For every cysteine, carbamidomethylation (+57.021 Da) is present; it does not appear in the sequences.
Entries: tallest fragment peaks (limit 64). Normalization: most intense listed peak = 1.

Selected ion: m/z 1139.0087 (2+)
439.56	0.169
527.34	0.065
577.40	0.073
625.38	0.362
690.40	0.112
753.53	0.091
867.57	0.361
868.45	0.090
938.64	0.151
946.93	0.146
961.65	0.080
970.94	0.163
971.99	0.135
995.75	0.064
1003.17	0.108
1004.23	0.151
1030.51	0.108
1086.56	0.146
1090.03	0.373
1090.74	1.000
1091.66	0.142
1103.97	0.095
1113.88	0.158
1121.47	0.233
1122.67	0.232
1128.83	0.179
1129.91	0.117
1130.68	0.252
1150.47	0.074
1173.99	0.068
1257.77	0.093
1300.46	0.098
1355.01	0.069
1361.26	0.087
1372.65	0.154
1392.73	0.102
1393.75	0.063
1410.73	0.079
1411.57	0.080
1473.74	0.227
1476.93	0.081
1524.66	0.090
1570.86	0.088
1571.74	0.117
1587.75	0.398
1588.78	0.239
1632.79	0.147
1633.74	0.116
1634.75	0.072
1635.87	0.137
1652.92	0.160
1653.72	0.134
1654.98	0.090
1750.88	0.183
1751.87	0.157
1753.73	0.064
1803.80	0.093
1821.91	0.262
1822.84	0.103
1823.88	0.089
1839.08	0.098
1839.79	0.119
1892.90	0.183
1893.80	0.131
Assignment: EAAIAAYNTDENFNQWYEK, secure
Molecular formula: C102H141N25O35; Explained intensity: 40%; Cleavages seen: 10 of 18; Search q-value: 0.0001; Neutral mass: 2276.003 Da; Order not fixed by the main ion series: E1-I4, E11-F13, W16-K19
Labelled peaks: 527.34 (b6); 625.38 (y4); 690.40 (b7); 753.53 (y5); 867.57 (y6); 868.45 (y6 M+1); 1257.77 (y9); 1372.65 (y10); 1392.73 (b13-18); 1410.73 (b13); 1411.57 (b13 M+1); 1473.74 (y11); 1524.66 (b14); 1570.86 (y12-17); 1587.75 (y12); 1588.78 (y12 M+1); 1635.87 (b15-17); 1652.92 (b15); 1750.88 (y13); 1751.87 (y13 M+1); 1821.91 (y14); 1822.84 (y14 M+1); 1892.90 (y15); 1893.80 (y15 M+1)

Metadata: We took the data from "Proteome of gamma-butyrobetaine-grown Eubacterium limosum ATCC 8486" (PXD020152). Species of origin: Eubacterium limosum. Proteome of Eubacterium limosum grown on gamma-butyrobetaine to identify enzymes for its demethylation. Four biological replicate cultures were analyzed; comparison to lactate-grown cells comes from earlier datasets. Sample conditions: strain: ATCC 8486; genome: CP019962.1; material: cells; treatment: gamma-butyrobetaine as growth substrate; dose: 50 mM; medium: defined anaerobic low salt medium. The protein sample was treated with trypsin for digestion. MS instrument: Orbitrap Fusion. Fragment tolerance: 0.5 m/z.